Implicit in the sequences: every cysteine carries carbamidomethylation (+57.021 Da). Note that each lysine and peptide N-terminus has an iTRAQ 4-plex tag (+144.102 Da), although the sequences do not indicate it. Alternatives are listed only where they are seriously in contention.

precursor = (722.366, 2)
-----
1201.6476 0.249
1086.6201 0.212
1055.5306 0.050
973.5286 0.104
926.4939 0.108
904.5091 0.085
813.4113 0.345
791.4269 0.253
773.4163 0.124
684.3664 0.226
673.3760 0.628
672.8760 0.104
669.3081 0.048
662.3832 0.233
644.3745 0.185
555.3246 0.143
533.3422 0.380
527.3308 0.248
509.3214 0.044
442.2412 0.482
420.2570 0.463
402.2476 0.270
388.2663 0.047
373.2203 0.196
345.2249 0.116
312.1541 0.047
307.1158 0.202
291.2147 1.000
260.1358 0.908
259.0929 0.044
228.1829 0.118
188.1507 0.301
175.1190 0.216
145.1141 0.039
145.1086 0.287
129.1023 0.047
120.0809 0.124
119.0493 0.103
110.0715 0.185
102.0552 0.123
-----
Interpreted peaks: no ion series assigned
Best candidate: no confident match

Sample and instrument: Sample species: Mus musculus. Digested with trypsin. Instrument for these spectra: Q Exactive.